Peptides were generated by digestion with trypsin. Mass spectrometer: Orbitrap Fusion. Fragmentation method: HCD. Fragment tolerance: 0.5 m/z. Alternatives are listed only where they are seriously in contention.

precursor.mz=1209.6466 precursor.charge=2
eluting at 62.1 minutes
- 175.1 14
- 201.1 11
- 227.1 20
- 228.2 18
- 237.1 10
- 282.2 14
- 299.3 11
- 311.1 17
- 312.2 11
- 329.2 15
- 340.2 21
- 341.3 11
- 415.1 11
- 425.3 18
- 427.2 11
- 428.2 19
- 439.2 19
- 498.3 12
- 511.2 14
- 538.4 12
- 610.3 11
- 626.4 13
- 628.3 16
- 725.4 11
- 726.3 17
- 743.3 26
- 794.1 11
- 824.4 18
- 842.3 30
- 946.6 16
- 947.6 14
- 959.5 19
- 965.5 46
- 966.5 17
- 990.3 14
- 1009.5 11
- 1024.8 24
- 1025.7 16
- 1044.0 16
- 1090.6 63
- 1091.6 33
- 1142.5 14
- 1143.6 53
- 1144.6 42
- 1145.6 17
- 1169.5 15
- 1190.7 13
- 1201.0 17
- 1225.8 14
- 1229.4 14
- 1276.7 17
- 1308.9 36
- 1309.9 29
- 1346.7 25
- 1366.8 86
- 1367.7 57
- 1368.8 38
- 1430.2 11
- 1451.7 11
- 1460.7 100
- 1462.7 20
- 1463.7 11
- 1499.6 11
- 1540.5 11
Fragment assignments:
1090.6,y10
610.3,y11 2+ +E
1276.7,y12 +G
1462.7,y14 +GE
227.1,b2 +LL
340.2,b3 +I
439.2,b4 +V
538.4,b5 +V
726.3,b7 +TS
1143.6,y22-H2O 2+
1091.6,y10 iso1
1463.7,y14 iso1
Proposed peptide: LLIVVTSTQGEGEPPEEAVALHK via the M+1 peak (weak, 60%); LLIVVTSTQ(+0.98)GEGEPPEEAVALHK (very weak, 20%)
Deamidation and a 13C precursor both add about 1 Da.
Observed mass: 2417.279 Da (M+1 peak)